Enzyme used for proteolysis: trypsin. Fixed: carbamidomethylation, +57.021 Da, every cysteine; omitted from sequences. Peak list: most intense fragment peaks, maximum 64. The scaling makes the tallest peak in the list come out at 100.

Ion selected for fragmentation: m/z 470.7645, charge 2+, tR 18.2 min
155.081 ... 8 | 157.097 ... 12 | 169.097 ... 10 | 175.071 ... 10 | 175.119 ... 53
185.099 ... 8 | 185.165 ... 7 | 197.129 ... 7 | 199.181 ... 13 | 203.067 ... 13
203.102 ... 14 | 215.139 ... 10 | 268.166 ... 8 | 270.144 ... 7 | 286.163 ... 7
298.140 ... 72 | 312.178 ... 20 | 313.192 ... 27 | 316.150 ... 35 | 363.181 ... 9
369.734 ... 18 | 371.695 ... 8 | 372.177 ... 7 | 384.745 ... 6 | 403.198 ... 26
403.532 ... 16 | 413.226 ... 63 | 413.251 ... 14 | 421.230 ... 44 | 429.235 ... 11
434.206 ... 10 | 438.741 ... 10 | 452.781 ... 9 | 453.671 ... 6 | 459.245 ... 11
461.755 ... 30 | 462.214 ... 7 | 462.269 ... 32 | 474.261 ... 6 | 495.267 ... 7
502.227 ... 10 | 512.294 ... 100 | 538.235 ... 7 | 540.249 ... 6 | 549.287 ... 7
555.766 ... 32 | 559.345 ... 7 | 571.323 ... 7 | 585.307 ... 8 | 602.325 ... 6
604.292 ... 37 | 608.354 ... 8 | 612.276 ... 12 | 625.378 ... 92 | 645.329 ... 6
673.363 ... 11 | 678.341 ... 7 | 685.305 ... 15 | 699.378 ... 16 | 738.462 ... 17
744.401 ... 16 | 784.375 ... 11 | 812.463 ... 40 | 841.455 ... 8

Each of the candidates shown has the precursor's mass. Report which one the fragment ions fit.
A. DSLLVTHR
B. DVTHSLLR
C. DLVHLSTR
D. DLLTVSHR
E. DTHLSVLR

DSLLVTHR, candidate A. b and y ions matched in the spectrum: 12 for A, 6 for B, 2 for C, 3 for D and 2 for E.

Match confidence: 99%
Annotation:
175.071,a_2
175.119,y_1
203.067,b_2
298.140,b_3-H2O
312.178,y_2
313.192,y_5^2
316.150,b_3
369.734,y_6^2
413.226,y_3
413.251,y_7^2
429.235,b_4
461.755,prec-H2O^2
495.267,y_4-NH3
512.294,y_4
608.354,y_5-NH3
625.378,y_5
738.462,y_6